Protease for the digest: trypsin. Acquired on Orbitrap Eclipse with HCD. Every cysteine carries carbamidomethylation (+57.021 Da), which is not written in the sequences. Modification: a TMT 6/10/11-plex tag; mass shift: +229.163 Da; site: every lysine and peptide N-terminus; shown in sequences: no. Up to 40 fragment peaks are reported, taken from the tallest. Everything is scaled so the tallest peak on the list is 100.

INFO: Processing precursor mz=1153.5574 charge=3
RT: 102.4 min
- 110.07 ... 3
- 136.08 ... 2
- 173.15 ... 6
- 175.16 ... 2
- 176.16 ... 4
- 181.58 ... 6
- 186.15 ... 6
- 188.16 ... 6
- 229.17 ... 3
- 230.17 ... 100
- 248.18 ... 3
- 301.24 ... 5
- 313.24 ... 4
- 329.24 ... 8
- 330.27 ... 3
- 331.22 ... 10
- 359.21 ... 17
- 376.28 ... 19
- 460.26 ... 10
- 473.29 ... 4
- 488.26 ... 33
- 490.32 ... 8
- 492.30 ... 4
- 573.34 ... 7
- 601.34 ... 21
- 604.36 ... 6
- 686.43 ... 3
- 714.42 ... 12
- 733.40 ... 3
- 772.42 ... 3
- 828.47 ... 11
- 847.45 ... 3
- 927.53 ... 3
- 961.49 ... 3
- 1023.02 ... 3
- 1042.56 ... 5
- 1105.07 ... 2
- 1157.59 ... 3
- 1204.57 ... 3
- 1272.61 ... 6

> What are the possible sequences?
EELLNVDDDKMS(+79.97)VDINENNENNK
P(correct): 0.99

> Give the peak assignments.
y1 = 376.28; y2 = 490.32; y3 = 604.36; y4 = 733.40; y5 = 847.45; y6 = 961.49; y8 = 1204.57; b1 = 359.21; b2 = 488.26; b3 = 601.34; b4 = 714.42; b5 = 828.47; b6 = 927.53; b7 = 1042.56; b8 = 1157.59; b9 = 1272.61; y2-17 = 473.29; a1 = 331.22; a2 = 460.26; a3 = 573.34; a4 = 686.43; whole tag = 230.17

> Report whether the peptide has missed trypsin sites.
Missed sites: 1, after K10.